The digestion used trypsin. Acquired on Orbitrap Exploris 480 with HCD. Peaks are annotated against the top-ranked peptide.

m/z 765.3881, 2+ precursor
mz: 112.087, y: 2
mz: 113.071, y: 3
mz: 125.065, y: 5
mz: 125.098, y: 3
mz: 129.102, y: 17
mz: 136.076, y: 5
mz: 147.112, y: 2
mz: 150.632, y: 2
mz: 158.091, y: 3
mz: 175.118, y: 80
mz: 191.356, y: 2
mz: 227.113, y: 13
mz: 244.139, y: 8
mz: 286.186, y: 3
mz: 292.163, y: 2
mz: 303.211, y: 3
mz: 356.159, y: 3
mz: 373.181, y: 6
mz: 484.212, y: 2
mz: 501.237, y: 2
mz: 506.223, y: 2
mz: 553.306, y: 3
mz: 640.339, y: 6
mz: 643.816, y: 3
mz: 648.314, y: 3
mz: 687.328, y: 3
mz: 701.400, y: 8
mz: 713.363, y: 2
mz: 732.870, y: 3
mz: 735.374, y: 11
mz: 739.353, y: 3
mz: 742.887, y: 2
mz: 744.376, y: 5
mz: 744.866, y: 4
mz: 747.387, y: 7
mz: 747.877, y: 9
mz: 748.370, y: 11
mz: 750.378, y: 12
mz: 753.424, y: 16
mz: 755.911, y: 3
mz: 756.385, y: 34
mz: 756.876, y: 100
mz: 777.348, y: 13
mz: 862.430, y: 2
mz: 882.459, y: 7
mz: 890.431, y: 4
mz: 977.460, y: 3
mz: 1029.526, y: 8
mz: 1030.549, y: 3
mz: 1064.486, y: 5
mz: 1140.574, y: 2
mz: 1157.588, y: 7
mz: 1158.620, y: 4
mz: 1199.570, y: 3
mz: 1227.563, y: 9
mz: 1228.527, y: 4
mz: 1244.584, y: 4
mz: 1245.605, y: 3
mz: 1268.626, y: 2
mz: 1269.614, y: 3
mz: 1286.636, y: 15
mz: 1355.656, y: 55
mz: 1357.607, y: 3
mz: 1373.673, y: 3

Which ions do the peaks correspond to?
112.09	imm(R-NH3)
136.08	imm(Y)
158.09	y1-NH3
175.12	y1
227.11	b2-NH3
244.14	b2
286.19	y2-NH3
292.16	internal-YK
303.21	y2
356.16	b3-NH3
373.18	b3
484.21	b4-NH3
501.24	b4
553.31	y4
640.34	y5
643.82	y10(2+)
648.31	b5
713.36	y11-NH3(2+)
753.42	y6
756.39	parent-H2O(2+)
756.88	parent-NH3(2+)
777.35	b6
882.46	y7
890.43	b7
977.46	b8
1029.53	y8
1064.49	b9
1140.57	y9-NH3
1157.59	y9
1199.57	a10
1227.56	b10
1268.63	y10-H2O
1269.61	y10-NH3
1286.64	y10
1355.66	b11

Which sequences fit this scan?
SREQFELSSYKR
Assignment confidence: 99%